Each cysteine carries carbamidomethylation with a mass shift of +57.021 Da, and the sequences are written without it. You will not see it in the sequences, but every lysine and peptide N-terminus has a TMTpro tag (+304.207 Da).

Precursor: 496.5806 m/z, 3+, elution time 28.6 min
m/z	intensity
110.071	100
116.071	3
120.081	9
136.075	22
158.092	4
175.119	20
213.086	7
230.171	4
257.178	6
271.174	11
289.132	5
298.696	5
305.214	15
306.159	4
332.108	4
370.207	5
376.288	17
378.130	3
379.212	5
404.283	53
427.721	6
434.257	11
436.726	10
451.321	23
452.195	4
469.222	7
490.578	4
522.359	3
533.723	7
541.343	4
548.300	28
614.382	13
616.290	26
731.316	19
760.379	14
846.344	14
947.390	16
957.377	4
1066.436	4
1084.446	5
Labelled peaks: 175.119: y1 +R; 306.159: y2 +M; 469.222: y3 +Y; 616.290: y4 +F; 731.316: y5 +D; 846.344: y6 +D; 947.390: y7 +T; 1084.446: y8 +H; 404.283: b1 +V; 541.343: b2 +H; 271.174: b2^2+; 379.212: b4^2+ +TD; 436.726: b5^2+ +D; 158.092: y1-NH3; 289.132: y2-NH3; 452.195: y3-NH3; 1066.436: y8-H2O; 533.723: y8-H2O^2+; 370.207: b4-H2O^2+; 427.721: b5-H2O^2+; 376.288: a1; 490.578: precursor-H2O^3+; 332.108: int TDD; 378.130: int DDF; 110.071: H immonium; 120.081: F immonium; 136.075: Y immonium; 305.214: whole tag
Peptide call: VHTDDFYMR (0.99)
PTMs: only the fixed ones | Chemical formula: C60[13C]7H99N15[15N]2O19S | Precursor mass error: +0.0 ppm | Explained intensity: 77% | Backbone bonds with an ion: 8 of 8 | Source protein: Signal-induced proliferation-associated 1-like protein 1 (SIPA1L1, O43166) | Location: 29-37 | Measured neutral mass: 1486.720 Da

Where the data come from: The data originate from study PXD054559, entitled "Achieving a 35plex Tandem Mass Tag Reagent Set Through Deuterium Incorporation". Organism of origin: Homo sapiens. Sample conditions: material: cells. The protease here was trypsin. How were the ions fragmented? By HCD.